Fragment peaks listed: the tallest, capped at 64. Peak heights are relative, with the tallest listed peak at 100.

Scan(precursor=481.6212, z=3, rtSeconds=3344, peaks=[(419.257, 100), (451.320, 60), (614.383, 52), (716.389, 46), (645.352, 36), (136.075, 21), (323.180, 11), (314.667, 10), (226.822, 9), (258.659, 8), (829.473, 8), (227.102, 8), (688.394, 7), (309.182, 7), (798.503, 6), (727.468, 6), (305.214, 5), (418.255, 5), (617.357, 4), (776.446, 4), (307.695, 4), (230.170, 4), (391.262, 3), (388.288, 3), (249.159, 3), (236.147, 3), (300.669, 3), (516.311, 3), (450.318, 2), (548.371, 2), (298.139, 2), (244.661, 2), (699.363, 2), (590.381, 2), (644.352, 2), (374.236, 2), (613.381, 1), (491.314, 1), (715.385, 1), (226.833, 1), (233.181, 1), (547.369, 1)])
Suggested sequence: (+304.21)-NPEALYK(+304.21) (firm, 99%)
Formula: C54[13C]14H109N11[15N]4O18
Calculated mass: 1441.8426 Da
Cleavages seen: 6 of 6
Residues whose order the peaks leave open: none
Explained peaks: 451.320: y1 | 614.383: y2 | 307.695: y2^2+ | 727.468: y3 | 798.503: y4 | 419.257: b1 | 516.311: b2 | 645.352: b3 | 716.389: b4 | 829.473: b5 | 699.363: b4-NH3 | 391.262: a1 | 617.357: a3 | 688.394: a4 | 227.102: int(PE) | 298.139: int(PEA) | 136.075: imm Y | 305.214: tag ion

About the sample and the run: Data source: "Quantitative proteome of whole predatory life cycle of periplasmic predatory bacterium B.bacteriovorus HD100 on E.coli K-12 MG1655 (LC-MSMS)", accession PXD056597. The sample was prepared from Bdellovibrio bacteriovorus HD100. The sample: strain: HD100 and K-12 MG1655; material: cell pellet; genotype: wild type; medium: Ca/HEPES buffer. Enzymatic digestion was performed using trypsin. The mass spectrometer used for acquisition was Orbitrap Fusion Lumos.